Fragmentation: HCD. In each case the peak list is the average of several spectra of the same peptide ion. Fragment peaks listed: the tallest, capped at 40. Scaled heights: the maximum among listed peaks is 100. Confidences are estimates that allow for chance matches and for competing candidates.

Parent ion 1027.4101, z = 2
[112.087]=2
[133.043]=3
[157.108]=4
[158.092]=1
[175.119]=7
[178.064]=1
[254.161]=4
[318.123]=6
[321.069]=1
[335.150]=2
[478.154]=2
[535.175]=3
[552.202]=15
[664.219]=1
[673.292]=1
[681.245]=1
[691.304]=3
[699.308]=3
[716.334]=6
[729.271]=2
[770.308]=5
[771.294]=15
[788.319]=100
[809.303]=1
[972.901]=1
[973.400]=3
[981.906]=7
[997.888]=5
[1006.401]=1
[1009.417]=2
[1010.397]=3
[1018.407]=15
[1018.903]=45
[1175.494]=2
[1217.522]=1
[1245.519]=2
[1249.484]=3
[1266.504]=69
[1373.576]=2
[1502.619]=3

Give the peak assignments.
{"175.12": "y1", "335.15": "y2", "552.20": "y4", "681.25": "y5", "809.30": "y6", "1009.42": "y8", "1266.50": "y10", "254.16": "b2", "673.29": "b5", "788.32": "b6", "1245.52": "b10", "1373.58": "b11", "1502.62": "b12", "157.11": "y1-H2O", "158.09": "y1-NH3", "318.12": "y2-NH3", "478.15": "y3-NH3", "535.18": "y4-NH3", "664.22": "y5-NH3", "1249.48": "y10-NH3", "770.31": "b6-H2O", "1217.52": "a10", "1018.41": "precursor-H2O(2+)", "1018.90": "precursor-NH3(2+)", "321.07": "int C[Carbamidomethyl]C[Carbamidomethyl]", "729.27": "int PVC[Carbamidomethyl]C[Carbamidomethyl]DP", "112.09": "imm. R-NH3", "133.04": "imm. C(cam)"}

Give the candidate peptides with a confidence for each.
RPVC[Carbamidomethyl]C[Carbamidomethyl]DPC[Carbamidomethyl]SLQEGC[Carbamidomethyl]C[Carbamidomethyl]R
Conf.: confident, 99%

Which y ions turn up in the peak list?
y1, y2, y4, y5, y6, y8 and y10.

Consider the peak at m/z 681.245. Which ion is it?
It is y5 at m/z 681.245: the last 5 residues (EGCCR), charge 1+.

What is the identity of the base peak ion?
The peak at m/z 788.319 belongs to b6, i.e. the first 6 residues (RPVCCD), charge 1+.